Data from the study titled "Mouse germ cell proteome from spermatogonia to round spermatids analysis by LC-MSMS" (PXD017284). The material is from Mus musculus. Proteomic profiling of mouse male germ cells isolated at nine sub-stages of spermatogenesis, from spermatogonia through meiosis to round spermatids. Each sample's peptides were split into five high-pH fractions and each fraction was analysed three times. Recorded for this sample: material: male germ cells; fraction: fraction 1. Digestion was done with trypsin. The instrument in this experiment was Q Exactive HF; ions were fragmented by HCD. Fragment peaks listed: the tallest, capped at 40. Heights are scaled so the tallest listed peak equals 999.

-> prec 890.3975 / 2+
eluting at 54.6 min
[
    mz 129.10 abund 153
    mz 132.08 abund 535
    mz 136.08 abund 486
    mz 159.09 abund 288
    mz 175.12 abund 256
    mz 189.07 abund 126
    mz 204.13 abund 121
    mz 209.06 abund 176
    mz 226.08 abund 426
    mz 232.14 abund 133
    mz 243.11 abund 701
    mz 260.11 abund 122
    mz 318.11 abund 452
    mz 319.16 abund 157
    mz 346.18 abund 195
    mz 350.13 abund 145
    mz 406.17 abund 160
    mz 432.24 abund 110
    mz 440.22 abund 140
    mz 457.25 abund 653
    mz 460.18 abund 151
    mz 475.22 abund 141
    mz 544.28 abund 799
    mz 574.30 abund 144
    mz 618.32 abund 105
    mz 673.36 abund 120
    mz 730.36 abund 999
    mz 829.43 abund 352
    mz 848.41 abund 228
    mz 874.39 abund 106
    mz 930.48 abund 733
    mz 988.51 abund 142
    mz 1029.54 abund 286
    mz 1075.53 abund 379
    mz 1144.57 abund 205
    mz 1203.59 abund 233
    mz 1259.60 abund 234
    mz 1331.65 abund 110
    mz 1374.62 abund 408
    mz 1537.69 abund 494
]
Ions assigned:
  175.12 y1 +R
  346.18 y3 +GN
  475.22 y4 +E
  574.30 y5 +V
  673.36 y6 +V
  988.51 y9 +VSE
  1075.53 y10 +S
  1203.59 y11 +Q
  1331.65 y12 +Q
  189.07 b2 +MG
  318.11 b3 +E
Interpretation: MGEMQQSVSEVVEGNR
ID confidence: confident
Modifications: none
Molecular formula: C70H118N22O28S2
Calculated monoisotopic mass: 1778.7927 Da
Precursor mass error: -6.9 ppm
Share of listed intensity explained: 19%
Cleavages seen: 11 of 15
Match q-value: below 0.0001
Taxon: Mus musculus
Precursor neutral mass: 1778.780 Da